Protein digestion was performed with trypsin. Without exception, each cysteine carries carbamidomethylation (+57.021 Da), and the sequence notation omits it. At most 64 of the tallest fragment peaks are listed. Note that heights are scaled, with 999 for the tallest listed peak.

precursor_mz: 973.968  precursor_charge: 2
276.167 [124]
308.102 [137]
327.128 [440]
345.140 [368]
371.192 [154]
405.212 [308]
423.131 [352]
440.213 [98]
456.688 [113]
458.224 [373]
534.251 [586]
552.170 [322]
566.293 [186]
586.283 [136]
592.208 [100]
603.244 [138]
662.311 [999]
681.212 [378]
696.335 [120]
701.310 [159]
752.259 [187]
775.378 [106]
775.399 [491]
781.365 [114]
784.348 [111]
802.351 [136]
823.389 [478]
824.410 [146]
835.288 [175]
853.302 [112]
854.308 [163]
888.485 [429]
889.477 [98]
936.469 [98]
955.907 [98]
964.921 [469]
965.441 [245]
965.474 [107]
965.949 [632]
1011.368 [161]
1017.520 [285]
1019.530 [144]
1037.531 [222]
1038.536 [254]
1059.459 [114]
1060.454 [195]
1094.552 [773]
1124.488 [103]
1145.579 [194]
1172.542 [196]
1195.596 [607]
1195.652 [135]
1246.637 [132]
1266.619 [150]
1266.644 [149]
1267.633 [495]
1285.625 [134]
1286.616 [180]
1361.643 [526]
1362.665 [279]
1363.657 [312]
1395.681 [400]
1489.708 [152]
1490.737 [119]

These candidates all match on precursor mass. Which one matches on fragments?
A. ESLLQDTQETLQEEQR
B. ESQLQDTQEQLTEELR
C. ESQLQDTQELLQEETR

C, that is, ESQLQDTQELLQEETR. The counts of b and y ions that match are 0 for A, 12 for B and 19 for C.

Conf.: confident
Peak annotations: 662.31 (y(5)) | 534.25 (y(4)) | 1361.64 (y(11)) | 775.40 (y(6)) | 327.13 (b(3)-H2O) | 888.49 (y(7)) | 1395.68 (b(12)-H2O) | 458.22 (b(4)) | 345.14 (b(3)) | 405.21 (y(3)) | 1017.52 (y(8)) | 1172.54 (b(10)) | 1145.58 (y(9)) | 701.31 (b(6)) | 371.19 (internal QEL) | 1489.71 (y(12)) | 586.28 (b(5)) | 802.35 (b(7)) | 1285.63 (b(11)) | 1246.64 (y(10)) | 276.17 (y(2)) | 1059.46 (b(9)) | 784.35 (b(7)-H2O) | 440.21 (b(4)-H2O)